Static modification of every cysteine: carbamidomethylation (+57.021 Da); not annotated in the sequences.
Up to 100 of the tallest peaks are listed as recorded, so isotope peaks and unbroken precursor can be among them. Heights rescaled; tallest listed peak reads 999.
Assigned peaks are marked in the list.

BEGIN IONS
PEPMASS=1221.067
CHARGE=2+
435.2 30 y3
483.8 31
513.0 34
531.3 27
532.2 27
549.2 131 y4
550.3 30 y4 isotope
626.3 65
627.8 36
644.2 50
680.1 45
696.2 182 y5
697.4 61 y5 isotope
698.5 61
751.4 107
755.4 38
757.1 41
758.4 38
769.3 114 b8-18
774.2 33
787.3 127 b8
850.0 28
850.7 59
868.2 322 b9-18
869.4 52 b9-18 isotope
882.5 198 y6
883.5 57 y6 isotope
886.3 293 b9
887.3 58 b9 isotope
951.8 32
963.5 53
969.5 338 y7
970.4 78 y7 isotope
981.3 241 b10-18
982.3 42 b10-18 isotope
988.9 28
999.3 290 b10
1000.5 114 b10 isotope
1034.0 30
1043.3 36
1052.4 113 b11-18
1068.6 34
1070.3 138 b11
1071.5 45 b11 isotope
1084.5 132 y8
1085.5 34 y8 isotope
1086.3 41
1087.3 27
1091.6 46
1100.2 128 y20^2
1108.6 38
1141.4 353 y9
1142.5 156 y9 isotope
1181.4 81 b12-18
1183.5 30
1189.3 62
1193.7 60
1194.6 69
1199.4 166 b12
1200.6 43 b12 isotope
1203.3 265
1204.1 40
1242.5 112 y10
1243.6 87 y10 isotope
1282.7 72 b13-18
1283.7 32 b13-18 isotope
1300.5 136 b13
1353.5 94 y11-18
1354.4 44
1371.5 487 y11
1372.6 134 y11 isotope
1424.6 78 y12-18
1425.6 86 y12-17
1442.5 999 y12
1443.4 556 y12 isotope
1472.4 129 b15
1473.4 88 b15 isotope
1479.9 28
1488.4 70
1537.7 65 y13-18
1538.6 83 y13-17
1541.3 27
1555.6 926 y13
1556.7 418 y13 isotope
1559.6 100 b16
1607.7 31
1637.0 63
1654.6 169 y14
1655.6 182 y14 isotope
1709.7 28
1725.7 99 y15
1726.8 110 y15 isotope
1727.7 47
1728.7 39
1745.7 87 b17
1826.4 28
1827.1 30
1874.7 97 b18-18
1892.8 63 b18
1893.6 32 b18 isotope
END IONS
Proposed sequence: ELLSGDTAVIAETGDSWFNCQK - 0.99
Mods: only the fixed ones; Matched intensity: 82%; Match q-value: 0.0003; Protein match: pyruvate decarboxylase (OsJ_18875, B9FJL1); Residues: 418-439; Taxon: Oryza sativa; Neutral mass: 2440.119 Da

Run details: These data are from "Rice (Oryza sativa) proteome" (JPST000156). Derived from Oryza sativa. The sample: material: undifferentiated cultured cells; extract: tryptic digest. The enzyme used for digestion was trypsin. Instrument = LTQ Orbitrap. Fragment masses are of low resolution, good to about 0.5 m/z.